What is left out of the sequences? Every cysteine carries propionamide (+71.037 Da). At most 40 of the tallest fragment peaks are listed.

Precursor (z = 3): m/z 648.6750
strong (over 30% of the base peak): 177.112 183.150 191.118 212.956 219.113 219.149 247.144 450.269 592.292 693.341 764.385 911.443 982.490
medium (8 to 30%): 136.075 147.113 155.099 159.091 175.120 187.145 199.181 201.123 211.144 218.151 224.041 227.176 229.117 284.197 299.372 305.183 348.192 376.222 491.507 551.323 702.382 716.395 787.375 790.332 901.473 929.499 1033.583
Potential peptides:
  FVTPLGSIFAFATSEASAK - confident
Share of listed intensity explained: 60%
Source protein: Glycolipid transfer protein domain containing 2 (GLTPD2, G3MZU1)
Neutral mass: 1943.003 Da
Order taken from the database: F1-V2, P4-S7, I8-F9, S14-E15
Ion assignments: y1 at 147.11, internal PL-CO at 183.15, internal FA-CO at 191.12, y2-NH3 at 201.12, internal PL at 211.14, y2 at 218.15, internal FA at 219.11, a2 at 219.15, b2 at 247.14, y3 at 305.18, b3 at 348.19, y4 at 376.22, y6 at 592.29, y7 at 693.34, b7 at 702.38, y8 at 764.39, y9 at 911.44, y10 at 982.49, b10 at 1033.58

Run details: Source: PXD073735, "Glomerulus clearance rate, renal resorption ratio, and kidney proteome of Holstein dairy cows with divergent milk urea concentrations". The sample derives from Bos taurus. Conditions of this sample: strain: German Holstein; material: kidney cortex and medulla; medium: total mixed ration, 15% crude protein. Cleavage enzyme: trypsin. Instrument = Q Exactive HF.